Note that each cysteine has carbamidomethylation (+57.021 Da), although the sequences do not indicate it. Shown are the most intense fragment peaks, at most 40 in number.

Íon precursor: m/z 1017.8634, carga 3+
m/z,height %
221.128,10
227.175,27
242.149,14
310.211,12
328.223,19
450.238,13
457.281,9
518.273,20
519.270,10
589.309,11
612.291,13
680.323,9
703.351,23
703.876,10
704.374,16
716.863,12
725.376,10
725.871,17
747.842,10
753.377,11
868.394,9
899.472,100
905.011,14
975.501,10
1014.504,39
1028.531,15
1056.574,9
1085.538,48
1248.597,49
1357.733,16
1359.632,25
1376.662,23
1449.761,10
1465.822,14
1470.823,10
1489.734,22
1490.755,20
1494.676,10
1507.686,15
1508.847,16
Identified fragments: 518.273 y4, 589.309 y5 +A, 703.351 y6 +N, 899.472 y8 +PV, 450.238 y8(2+), 1014.504 y9 +D, 1085.538 y10 +A, 1248.597 y11 +Y, 1376.662 y12 +Q, 1489.734 y13 +L, 227.175 b2 +II, 328.223 b3 +T, 1449.761 b12, 725.376 b12(2+), 1359.632 y12-NH3, 680.323 y12-NH3(2+), 310.211 b3-H2O, 457.281 b4-H2O, 716.863 b12-NH3(2+), 975.501 b16-NH3(2+), 242.149 LQ internal, 519.270 PVNAH internal
Putative IDs:
#1 IITFTK[Carbamyl]NNQFQALLQYADPVNAHYAK	0.85
#2 none of these	0.15
Mods: carbamylation on K6 | Molecular formula: C140H211N37O40 | Theoretical neutral mass: 3050.5614 Da | Bond coverage: 12 of 25 | Species: Homo sapiens | Precursor neutral mass: 3050.568 Da | Residues the ladder does not order: F4-A12, P19-V20, H23-K26

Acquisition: The sample derives from Homo sapiens. Conditions of this sample: strain: LoVo. Protein cleavage by trypsin. Ions fragmented via HCD.